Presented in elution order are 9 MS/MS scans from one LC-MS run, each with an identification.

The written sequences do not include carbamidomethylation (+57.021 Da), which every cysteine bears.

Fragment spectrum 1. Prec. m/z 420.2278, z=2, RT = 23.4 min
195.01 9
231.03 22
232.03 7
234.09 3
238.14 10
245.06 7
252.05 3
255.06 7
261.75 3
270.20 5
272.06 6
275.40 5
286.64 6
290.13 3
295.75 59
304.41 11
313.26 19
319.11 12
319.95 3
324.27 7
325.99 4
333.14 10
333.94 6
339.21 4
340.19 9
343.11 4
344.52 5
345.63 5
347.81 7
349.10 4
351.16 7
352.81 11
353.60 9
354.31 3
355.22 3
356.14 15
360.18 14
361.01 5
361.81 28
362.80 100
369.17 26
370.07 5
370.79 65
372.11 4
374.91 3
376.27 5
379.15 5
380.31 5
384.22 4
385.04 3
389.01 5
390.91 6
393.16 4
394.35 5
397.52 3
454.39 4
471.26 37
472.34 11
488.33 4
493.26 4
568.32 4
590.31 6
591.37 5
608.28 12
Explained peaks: 255.06 = b2-NH3; 272.06 = b2; 343.11 = b3; 361.81 = b7++; 362.80 = y7++; 369.17 = y4; 370.07 = y4 13C; 471.26 = b4; 472.34 = b4 13C; 568.32 = y6; 590.31 = b5-H2O; 608.28 = b5
Call: DRAKHGGV, 0.99

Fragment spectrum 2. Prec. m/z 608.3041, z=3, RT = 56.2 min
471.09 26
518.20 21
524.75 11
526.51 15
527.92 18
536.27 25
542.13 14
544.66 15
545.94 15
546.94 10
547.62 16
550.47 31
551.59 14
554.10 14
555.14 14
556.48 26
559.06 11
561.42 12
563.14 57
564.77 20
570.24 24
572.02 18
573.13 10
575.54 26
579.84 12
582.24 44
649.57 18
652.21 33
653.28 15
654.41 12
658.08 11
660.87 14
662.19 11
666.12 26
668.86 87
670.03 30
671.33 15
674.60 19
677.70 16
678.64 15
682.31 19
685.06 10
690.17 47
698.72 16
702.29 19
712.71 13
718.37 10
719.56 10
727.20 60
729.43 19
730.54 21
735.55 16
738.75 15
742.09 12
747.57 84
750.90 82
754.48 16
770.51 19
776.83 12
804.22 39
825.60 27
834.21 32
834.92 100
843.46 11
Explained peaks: 518.20 = y4 or y8++; 572.02 = b10++; 575.54 = y9++; 690.17 = y11++; 727.20 = b12++; 747.57 = y12++; 804.22 = y13++; 834.92 = b14++
Call: DTIDTKNPEKYFSKH, 0.99

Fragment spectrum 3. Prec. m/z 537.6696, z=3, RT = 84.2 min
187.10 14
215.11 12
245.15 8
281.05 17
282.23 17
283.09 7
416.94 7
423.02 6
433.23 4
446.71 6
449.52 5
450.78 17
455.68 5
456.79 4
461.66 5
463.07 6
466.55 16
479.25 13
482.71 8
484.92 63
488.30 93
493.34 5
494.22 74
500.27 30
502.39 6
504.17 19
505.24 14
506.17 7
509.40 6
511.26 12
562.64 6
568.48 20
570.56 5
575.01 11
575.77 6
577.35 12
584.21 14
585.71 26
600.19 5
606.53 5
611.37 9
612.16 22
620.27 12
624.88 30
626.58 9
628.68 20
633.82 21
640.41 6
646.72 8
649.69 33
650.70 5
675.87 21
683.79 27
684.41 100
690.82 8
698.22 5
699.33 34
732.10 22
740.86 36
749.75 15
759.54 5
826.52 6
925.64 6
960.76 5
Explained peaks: 187.10 = a2 or y3++; 215.11 = b2; 245.15 = y2; 449.52 = b8++; 466.55 = y12+++; 494.22 = b13+++; 585.71 = y10++; 620.27 = b11++; 640.41 = b6; 649.69 = y11++; 684.41 = b12++; 699.33 = y12++; 740.86 = b13++
Call: DVVKVVTRNLNKII, 0.99

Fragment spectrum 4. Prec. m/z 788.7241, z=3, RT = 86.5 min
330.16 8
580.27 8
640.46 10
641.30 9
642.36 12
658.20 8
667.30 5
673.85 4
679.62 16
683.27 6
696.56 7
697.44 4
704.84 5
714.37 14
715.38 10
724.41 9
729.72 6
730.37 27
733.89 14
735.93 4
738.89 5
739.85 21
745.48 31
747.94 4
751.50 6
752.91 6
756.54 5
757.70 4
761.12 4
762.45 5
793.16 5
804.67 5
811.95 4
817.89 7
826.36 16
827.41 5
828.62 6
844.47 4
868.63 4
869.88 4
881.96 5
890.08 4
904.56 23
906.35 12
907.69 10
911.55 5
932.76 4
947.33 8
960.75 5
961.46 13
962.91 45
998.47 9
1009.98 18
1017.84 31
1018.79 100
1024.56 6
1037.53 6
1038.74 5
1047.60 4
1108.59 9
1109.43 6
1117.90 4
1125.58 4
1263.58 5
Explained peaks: 330.16 = y3; 714.37 = y6; 745.48 = b19+++; 826.36 = b14++; 906.35 = b8; 907.69 = y15++; 961.46 = b16++; 1017.84 = b17++; 1037.53 = b9
Call: DAIHNELIMNEEQIRNNPTL, 0.99

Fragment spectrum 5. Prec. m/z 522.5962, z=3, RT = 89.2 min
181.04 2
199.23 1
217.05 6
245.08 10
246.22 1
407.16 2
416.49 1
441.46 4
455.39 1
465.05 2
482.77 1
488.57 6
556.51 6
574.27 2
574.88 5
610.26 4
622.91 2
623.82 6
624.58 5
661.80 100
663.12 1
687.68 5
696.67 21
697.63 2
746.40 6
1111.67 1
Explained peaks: 217.05 = a2; 245.08 = b2; 441.46 = y12+++; 556.51 = y10++; 661.80 = y12++; 687.68 = b12-H2O++; 696.67 = b12++; 1111.67 = y10
Call: DEPIPSLHHAFFVG, 0.90

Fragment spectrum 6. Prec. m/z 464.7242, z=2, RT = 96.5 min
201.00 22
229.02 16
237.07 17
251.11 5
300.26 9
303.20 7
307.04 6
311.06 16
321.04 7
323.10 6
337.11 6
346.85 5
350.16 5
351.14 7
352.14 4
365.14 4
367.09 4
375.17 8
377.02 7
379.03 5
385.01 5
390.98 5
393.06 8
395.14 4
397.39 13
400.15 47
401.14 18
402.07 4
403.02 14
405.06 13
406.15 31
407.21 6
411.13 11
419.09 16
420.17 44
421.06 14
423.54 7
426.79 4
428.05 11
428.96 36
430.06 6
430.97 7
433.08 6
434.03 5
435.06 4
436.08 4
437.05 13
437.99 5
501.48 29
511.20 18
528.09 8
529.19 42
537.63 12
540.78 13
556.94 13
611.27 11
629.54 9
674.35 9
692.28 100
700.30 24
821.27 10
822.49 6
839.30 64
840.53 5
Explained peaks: 201.00 = a2; 229.02 = b2; 237.07 = y2; 400.15 = y3; 511.20 = b5-H2O or y4-NH3; 528.09 = y4; 529.19 = b5; 611.27 = y5-H2O; 674.35 = b6-H2O; 692.28 = b6; 700.30 = y6; 821.27 = b7-H2O; 839.30 = b7
Call: DLATQYFA, 0.99

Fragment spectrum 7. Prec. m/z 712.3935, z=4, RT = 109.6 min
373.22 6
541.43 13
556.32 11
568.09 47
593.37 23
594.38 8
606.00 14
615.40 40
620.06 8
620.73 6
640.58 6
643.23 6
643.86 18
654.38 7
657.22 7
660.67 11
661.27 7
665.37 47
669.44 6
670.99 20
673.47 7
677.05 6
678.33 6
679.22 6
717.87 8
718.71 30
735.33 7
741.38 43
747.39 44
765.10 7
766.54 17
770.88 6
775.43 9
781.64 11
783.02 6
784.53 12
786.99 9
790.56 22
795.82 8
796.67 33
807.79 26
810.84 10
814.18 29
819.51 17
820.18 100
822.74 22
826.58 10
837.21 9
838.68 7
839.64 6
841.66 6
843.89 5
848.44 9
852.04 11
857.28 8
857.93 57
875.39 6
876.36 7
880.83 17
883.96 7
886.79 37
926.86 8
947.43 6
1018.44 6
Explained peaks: 541.43 = b5; 568.09 = b11++; 670.99 = b18+++; 747.39 = b21+++; 766.54 = y8; 819.51 = y9-H2O; 820.18 = b23+++; 822.74 = b8; 857.28 = y16++; 857.93 = b24+++; 886.79 = b25+++
Call: DAKLLPAIKAIPNMKEYLAASFALSNG, 0.90

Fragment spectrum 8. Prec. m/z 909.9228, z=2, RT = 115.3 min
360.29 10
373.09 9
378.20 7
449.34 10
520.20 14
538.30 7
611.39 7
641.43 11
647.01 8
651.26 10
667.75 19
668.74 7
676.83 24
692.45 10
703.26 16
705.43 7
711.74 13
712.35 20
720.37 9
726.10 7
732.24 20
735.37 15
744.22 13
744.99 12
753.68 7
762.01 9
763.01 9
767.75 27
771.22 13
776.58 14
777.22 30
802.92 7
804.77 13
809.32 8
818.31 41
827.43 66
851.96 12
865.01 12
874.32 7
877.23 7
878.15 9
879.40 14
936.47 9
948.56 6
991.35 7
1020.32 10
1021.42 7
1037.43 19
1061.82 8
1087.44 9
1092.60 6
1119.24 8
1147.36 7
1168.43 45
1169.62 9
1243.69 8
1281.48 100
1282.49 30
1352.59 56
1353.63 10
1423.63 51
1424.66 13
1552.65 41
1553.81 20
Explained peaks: 378.20 = y3-H2O; 520.20 = y5-H2O; 538.30 = y5; 641.43 = b11++; 651.26 = y6; 676.83 = b12++; 712.35 = b13++; 732.24 = b6; 735.37 = y13-H2O++; 809.32 = y14++; 818.31 = b15-H2O++; 827.43 = b15++; 879.40 = b7; 936.47 = b8; 1020.32 = b9-NH3; 1021.42 = b9-NH3 13C; 1037.43 = b9; 1087.44 = y10; 1168.43 = b10; 1169.62 = b10 13C; 1243.69 = y11; 1281.48 = b11; 1282.49 = b11 13C; 1352.59 = b12; 1353.63 = b12 13C; 1423.63 = b13; 1424.66 = b13 13C; 1552.65 = b14; 1553.81 = b14 13C
Call: DSEPFRFGTMIAAETF, 0.99

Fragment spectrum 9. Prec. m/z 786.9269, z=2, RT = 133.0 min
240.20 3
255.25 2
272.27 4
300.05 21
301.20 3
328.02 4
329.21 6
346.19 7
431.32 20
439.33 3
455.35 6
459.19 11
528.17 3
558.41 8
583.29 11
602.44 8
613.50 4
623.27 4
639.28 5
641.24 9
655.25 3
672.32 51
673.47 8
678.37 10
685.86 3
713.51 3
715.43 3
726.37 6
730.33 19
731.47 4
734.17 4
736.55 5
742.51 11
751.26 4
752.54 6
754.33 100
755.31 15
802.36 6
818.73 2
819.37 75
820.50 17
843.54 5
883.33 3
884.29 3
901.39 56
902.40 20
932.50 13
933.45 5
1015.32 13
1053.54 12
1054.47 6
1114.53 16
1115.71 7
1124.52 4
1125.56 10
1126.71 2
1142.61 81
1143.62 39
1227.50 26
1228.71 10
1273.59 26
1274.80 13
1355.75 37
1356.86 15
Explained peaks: 300.05 = b3; 328.02 = y3-H2O; 346.19 = y3; 431.32 = b4; 459.19 = y4; 528.17 = b5; 623.27 = b6-H2O; 641.24 = b6; 655.25 = y6-NH3; 672.32 = y6; 673.47 = y6 13C; 726.37 = a7; 754.33 = b7; 755.31 = b7 13C; 802.36 = y7-NH3; 819.37 = y7; 820.50 = y7 13C; 883.33 = b8-H2O; 901.39 = b8; 902.40 = b8 13C; 932.50 = y8; 933.45 = y8 13C; 1015.32 = b9; 1114.53 = b10; 1115.71 = b10 13C; 1125.56 = y10-NH3; 1126.71 = y10-NH3 13C; 1142.61 = y10; 1143.62 = y10 13C; 1227.50 = b11; 1273.59 = y11; 1355.75 = b12; 1356.86 = b12 13C
Call: DAIMPLLFNVLQQA, 0.99

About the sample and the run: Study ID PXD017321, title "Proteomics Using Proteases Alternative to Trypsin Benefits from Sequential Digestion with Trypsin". The sample is from Schizosaccharomyces pombe OY26. Cells lysed in RIPA with protease inhibitors, short in-gel run on 4-12% Bis-Tris gel, reduction/alkylation, in-gel digestion (AspN or GluC, 16 h), C18 StageTip desalting; nanoLC C18 110 min gradient, Orbitrap Elite, top-20 CID in ion trap. Recorded for this sample: strain: oy26; material: whole cell lysate; extract: in-gel digest with AspN. Enzymatic digestion was performed using Asp-N. Fragmentation: CID; instrument: LTQ Orbitrap Elite. Fragment masses are of low resolution, good to about 0.5 m/z.